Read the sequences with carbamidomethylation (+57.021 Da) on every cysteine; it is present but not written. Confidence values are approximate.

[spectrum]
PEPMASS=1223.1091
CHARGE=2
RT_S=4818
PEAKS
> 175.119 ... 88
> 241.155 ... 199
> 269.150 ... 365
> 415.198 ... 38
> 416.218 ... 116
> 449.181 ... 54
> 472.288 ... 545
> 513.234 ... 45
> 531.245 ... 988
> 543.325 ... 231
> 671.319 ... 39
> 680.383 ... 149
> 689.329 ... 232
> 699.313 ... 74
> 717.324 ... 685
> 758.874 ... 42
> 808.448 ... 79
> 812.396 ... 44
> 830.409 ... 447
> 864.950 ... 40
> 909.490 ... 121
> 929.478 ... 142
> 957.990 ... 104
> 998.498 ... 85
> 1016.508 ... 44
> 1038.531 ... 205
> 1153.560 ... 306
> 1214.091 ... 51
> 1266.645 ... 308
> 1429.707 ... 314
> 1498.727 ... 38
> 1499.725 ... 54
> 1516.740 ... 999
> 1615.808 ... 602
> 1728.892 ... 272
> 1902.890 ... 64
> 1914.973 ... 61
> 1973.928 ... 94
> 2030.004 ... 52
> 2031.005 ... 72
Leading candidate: (+26.02)-ELFDWLVSYIDETQHAPSIR (0.90)
Mods: an acetaldehyde adduct on the N-terminus; Calculated mass: 2444.2012 Da; Explained intensity: 99%; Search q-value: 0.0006; Organism: Synechocystis sp.; Precursor neutral mass: 2444.204 Da; Residues whose order the peaks leave open: E1-L2, P17-I19
Peak assignments:
175.12  y1
241.16  a2
269.15  b2
415.20  int DWL
416.22  b3
449.18  int FDW
472.29  y4
513.23  b4-H2O
531.25  b4
543.33  y5
680.38  y6
689.33  a5
699.31  b5-H2O
717.32  b5
758.87  y13²⁺
808.45  y7
812.40  b6-H2O
830.41  b6
864.95  y15²⁺
909.49  y8
929.48  b7
957.99  y16²⁺
998.50  b8-H2O
1016.51  b8
1038.53  y9
1153.56  y10
1266.65  y11
1429.71  y12
1498.73  y13-H2O
1499.73  y13-NH3
1516.74  y13
1615.81  y14
1728.89  y15
1902.89  b15
1914.97  y16
1973.93  b16
2030.00  y17
2031.01  y17+i

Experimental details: The origin of the sample is Synechocystis sp. PCC 6803 substr. GT-I. The digestion used trypsin. The fragmentation method was HCD, and the measurements were made on Q Exactive HF.